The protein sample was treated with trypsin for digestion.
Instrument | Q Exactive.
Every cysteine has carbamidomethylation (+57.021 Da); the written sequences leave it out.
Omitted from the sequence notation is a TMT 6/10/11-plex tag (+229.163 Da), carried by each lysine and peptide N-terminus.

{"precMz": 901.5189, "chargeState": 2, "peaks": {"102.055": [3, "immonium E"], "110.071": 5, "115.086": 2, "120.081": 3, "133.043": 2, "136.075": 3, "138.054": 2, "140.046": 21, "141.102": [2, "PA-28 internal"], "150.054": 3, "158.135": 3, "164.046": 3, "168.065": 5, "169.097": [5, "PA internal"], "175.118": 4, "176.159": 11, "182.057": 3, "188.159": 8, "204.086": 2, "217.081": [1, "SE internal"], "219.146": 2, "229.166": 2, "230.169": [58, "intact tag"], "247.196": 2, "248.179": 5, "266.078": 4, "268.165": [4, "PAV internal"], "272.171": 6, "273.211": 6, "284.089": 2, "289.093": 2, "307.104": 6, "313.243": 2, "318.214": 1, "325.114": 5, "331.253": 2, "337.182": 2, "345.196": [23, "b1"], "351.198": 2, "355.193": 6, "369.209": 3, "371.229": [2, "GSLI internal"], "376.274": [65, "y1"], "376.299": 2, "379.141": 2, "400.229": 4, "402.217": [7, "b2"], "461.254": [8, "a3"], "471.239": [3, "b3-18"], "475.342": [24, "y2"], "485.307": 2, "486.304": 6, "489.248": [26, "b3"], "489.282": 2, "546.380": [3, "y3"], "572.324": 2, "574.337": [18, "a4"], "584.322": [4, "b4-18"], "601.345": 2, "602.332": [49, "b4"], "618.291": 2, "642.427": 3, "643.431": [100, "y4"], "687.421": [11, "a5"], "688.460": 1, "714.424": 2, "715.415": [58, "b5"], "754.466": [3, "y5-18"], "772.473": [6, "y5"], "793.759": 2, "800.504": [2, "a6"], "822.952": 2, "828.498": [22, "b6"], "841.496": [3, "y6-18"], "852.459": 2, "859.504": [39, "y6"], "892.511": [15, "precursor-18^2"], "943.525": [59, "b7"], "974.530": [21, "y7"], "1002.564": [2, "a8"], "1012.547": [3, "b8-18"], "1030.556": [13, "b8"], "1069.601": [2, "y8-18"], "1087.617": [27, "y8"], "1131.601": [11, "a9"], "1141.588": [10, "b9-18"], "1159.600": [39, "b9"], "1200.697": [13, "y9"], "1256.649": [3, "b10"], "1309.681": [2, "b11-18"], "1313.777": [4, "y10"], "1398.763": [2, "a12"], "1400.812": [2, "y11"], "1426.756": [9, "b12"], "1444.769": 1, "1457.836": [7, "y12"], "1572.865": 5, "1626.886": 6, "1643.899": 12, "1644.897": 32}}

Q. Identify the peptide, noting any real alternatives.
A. DGSLILDSEPAVK [99%]

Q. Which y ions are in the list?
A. y1, y2, y3, y4, y5, y6, y7, y8, y9, y10, y11 and y12.

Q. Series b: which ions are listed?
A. b1, b2, b3, b4, b5, b6, b7, b8, b9, b10 and b12.

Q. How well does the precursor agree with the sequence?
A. From the calculated m/z, 901.5192, an error of -0.3 ppm follows.

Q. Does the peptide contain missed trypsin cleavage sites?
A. The peptide contains none.